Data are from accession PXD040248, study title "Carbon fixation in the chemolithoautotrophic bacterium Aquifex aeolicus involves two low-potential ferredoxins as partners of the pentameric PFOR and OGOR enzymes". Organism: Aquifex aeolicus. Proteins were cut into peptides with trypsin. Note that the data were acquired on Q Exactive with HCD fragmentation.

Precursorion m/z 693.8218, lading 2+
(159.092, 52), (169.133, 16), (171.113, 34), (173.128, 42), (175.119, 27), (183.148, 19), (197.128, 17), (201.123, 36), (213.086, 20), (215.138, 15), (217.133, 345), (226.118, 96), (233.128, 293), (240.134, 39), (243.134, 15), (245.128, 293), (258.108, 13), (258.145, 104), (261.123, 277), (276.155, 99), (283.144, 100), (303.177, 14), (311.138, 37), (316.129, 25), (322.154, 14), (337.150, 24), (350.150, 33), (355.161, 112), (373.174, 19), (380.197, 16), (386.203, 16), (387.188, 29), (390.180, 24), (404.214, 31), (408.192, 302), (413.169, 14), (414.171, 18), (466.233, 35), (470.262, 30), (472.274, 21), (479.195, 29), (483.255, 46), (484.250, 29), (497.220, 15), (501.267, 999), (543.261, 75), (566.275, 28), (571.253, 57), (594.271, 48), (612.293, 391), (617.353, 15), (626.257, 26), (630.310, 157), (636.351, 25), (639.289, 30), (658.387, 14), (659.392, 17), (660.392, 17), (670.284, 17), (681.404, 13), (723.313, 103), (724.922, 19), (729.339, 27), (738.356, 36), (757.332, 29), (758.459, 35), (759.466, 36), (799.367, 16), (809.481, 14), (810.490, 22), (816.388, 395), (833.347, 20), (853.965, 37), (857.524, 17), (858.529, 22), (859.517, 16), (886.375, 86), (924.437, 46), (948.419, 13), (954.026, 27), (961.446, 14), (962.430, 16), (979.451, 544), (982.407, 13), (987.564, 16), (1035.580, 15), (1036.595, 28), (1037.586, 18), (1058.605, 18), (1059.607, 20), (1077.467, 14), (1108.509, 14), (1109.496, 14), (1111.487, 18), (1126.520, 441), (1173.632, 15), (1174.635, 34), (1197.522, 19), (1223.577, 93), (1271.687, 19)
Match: YPFYWEPQEK
Certainty: 0.99
Mass error: -0.1 ppm | Share of listed intensity explained: 83% | Bonds covered: 8 of 9 | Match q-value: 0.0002 | Protein match: Heterodisulfide reductase subunit A (hdrA, O66715) | Neutral mass: 1385.629 Da | Order taken from the database: E9-K10
Labelled peaks: imm(W) = 159.092; internal PF-CO = 217.133; internal PQ = 226.118; a2+ = 233.128; internal PF = 245.128; internal QE = 258.108; y2-H2O+ = 258.145; b2+ = 261.123; y2+ = 276.155; internal FY-CO = 283.144; internal FY = 311.138; internal WE = 316.129; internal YW-CO = 322.154; internal EPQ-H2O = 337.150; internal YW = 350.150; internal EPQ = 355.161; a3+ = 380.197; y3-H2O+ = 386.203; y3-NH3+ = 387.188; b3-H2O+ = 390.180; y3+ = 404.214; b3+ = 408.192; internal YWE = 479.195; y4-H2O+ = 483.255; internal FYW = 497.220; y4+ = 501.267; a4+ = 543.261; b4+ = 571.253; internal PFYW = 594.271; y9++ = 612.293; internal FYWE = 626.257; y5+ = 630.310; internal PFYWE = 723.313; a5+ = 729.339; b5+ = 757.332; y6-NH3+ = 799.367; y6+ = 816.388; b6+ = 886.375; y7-H2O+ = 961.446; y7-NH3+ = 962.430; y7+ = 979.451; y8-H2O+ = 1108.509; y8-NH3+ = 1109.496; b8+ = 1111.487; y8+ = 1126.520; y9+ = 1223.577